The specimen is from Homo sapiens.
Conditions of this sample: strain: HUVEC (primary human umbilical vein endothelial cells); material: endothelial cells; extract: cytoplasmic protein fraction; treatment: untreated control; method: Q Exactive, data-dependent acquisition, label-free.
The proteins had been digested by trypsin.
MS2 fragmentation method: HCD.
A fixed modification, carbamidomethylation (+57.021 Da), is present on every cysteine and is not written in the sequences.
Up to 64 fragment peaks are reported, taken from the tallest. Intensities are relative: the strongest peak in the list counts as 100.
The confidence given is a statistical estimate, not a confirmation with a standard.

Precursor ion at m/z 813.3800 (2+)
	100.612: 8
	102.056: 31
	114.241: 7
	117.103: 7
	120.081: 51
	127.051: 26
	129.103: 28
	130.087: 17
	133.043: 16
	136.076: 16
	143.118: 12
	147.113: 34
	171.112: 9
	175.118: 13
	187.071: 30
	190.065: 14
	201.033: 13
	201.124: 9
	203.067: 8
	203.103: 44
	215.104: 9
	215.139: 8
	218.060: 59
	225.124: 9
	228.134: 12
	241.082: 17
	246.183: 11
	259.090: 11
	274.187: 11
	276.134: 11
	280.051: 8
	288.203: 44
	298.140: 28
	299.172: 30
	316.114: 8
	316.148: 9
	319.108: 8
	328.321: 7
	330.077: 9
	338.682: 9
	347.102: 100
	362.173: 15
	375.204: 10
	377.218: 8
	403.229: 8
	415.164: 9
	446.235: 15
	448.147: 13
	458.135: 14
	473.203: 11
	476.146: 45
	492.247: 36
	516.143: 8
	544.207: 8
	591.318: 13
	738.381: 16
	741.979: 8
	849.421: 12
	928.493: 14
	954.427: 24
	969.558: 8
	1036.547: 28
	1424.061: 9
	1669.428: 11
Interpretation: CGEEIAVQFVDMVK at M+1 70%; CGEEIAVQ[Deamidated]FVDMVK 20%
Deamidation and a 13C precursor both add about 1 Da.
Protein match: D-3-phosphoglycerate dehydrogenase (PHGDH, O43175); Residues: 295-308; Species: Homo sapiens; Neutral mass: 1624.745 Da (M+1 peak)
Fragment ions (first sequence): 147.113 is y1 | 246.183 is y2 | 377.218 is y3 | 492.247 is y4 | 591.318 is y5 | 738.381 is y6 | 1036.547 is y9 | 218.060 is b2 | 347.102 is b3 | 476.146 is b4 | 129.103 is y1-18 | 130.087 is y1-17 | 849.421 is y7-17 | 458.135 is b4-18 | 133.043 is a1 | 190.065 is a2 | 319.108 is a3 | 448.147 is a4 | 143.118 is internal AV-28 | 171.112 is internal AV | 187.071 is internal GE | 215.104 is internal VD | 228.134 is internal VQ | 241.082 is internal EE-18 | 259.090 is internal EE | 276.134 is internal QF | 299.172 is internal AVQ | 316.114 is internal GEE | 362.173 is internal FVD | 375.204 is internal VQF | 102.056 is imm(E) | 120.081 is imm(F)